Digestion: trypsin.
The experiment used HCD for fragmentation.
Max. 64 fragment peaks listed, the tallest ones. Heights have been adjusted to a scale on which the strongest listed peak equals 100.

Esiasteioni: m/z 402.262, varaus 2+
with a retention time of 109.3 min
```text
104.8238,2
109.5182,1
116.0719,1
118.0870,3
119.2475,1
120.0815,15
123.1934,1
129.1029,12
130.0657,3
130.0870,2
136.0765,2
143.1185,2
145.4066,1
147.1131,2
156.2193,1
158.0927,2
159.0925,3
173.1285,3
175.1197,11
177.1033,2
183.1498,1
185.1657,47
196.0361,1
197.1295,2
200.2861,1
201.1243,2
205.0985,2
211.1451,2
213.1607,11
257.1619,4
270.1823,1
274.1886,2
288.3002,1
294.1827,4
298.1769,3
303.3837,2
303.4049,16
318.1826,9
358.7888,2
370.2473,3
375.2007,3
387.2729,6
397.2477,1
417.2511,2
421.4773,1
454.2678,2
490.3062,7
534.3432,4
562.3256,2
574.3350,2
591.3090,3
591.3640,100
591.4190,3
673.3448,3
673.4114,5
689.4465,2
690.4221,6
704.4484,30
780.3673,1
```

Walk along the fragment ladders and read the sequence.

Converting the precursor at m/z 402.262 (2+) to neutral mass gives 802.509 Da.

The y series is read from the C-terminus and starts from water plus a proton (19.018):
y1 175.1197: +156.1019 = R
y2 274.1886: +99.0689 = V
y3 387.2729: +113.0843 = L/I
y4 534.3432: +147.0703 = F
y5 591.3640: +57.0208 = G
y6 704.4484: +113.0844 = L/I
Between the last y ion and the whole peptide (MH+): 99.07 = V

b series, N-terminal end first, starting from the mass of a proton (1.007):
b2 213.1607: +212.1534 = tentatively L/I + V, order unknown
b3 270.1823: +57.0216 = G
b4 417.2511: +147.0688 = F
Last b ion to MH+ minus water: 368.26 = a stretch that the mass alone does not identify

The sequence assigned to this spectrum is VLGFLVR, and its computed mass is 802.507 Da. Note that the steps do not separate L from I.

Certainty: almost certain
Peak assignments: y5 (591.36); a2 (185.17); y6 (704.45); imm(F) (120.08); y1 (175.12); b2 (213.16); int LGF (318.18); y3 (387.27); y2-17 (257.16); y4 (534.34); y3-17 (370.25); y2 (274.19); y1-17 (158.09); b4 (417.25); int GF (205.10); int GF-28 (177.10); y5-17 (574.34); b3 (270.18)